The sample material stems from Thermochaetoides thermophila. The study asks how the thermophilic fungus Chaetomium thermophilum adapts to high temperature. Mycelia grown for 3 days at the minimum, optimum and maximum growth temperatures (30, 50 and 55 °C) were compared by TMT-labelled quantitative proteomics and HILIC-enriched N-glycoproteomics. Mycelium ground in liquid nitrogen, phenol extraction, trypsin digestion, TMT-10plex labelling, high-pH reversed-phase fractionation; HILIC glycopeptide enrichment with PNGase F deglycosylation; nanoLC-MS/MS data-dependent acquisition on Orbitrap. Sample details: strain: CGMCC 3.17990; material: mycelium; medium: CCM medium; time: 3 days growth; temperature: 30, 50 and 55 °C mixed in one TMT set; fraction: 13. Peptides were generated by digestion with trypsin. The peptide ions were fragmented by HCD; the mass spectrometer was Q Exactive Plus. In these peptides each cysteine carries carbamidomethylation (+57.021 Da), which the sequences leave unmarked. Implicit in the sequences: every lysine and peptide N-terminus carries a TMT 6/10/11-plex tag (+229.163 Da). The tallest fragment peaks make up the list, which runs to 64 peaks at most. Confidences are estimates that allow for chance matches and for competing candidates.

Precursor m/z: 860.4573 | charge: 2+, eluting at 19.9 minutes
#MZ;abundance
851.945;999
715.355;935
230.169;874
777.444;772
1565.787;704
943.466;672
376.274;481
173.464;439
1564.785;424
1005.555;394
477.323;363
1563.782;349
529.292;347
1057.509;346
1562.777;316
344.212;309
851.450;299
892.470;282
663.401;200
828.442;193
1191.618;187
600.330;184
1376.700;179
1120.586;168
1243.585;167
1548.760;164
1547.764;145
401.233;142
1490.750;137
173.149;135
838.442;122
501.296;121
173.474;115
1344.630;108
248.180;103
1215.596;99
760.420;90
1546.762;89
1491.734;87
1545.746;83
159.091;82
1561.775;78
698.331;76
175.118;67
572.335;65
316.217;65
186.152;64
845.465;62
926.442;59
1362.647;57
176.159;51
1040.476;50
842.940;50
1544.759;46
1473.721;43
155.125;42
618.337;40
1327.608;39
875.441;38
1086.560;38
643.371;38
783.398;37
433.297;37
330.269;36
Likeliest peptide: NGQADIDNWTK 99%
Mods: only the fixed ones; Elemental formula: C69[13C]8H120N18[15N]2O24; Theoretical neutral mass: 1718.8993 Da; Intensity explained: 69%; Bonds covered: 10 of 10; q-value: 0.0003; Source protein: Nitronate monooxygenase domain-containing protein (CTHT_0074680, G0SI66); Protein positions: 121-131; Residues the ladder does not order: none
Fragment ions:
159.091 immonium W
230.169 cleaved tag
316.217 a(1)
344.212 b(1)
376.274 y(1)
401.233 b(2)
477.323 y(2)
501.296 a(3)
529.292 b(3)
572.335 a(4)
600.330 b(4)
663.401 y(3)
698.331 b(5)-NH3
715.355 b(5)
760.420 y(4)-NH3
777.444 y(4)
828.442 b(6)
851.450 precursor-H2O(2+)
851.945 precursor-NH3(2+)
875.441 y(5)-NH3
892.470 y(5)
926.442 b(7)-NH3
943.466 b(7)
1005.555 y(6)
1040.476 b(8)-NH3
1057.509 b(8)
1120.586 y(7)
1191.618 y(8)
1215.596 a(9)
1243.585 b(9)
1327.608 b(10)-NH3
1344.630 b(10)
1376.700 y(10)